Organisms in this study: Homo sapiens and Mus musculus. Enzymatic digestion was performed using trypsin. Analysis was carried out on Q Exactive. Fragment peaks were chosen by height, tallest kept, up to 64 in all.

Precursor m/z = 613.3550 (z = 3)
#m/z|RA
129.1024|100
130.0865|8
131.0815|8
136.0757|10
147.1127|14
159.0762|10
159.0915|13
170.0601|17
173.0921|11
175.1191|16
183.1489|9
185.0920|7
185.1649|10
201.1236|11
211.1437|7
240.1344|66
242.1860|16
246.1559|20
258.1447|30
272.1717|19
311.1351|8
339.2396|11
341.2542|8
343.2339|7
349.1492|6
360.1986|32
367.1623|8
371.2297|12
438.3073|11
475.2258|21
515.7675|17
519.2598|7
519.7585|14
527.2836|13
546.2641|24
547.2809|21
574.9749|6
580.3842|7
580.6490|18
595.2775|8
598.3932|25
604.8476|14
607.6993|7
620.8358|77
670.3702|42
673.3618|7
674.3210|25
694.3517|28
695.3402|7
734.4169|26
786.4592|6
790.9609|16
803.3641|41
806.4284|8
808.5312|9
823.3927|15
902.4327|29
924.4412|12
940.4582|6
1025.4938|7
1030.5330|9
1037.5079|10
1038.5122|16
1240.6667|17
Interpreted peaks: 131.08 a2 | 159.08 b2 | 175.12 y1 | 183.15 PL-28 internal | 201.12 TV internal | 211.14 PL internal | 240.13 b3-18 | 242.19 IK internal | 246.16 y2 | 258.14 b3 | 339.24 PLK internal | 341.25 VIK internal | 343.23 a4 | 360.20 y3 | 371.23 b4 | 438.31 IKVP internal | 475.23 y4 | 515.77 y9(2+) | 546.26 y5 | 580.38 b6-18 | 598.39 b6 | 620.84 y11(2+) | 670.37 y12(2+) | 674.32 y6 | 734.42 y13(2+) | 790.96 y14(2+) | 803.36 y7 | 808.53 b8 | 902.43 y8 | 1030.53 y9 | 1240.67 y11
Proposed sequence: GTVIKVPLKVEQAN[+0.9840]NAR
Certainty: 90%
Next best: GTVIKVPLKVEQANN[+0.9840]AR - 10%
Modifications: deamidation on N14
Molecular formula: C80H140N24O25
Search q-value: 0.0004
Order taken from the database: G1-T2, P7-L8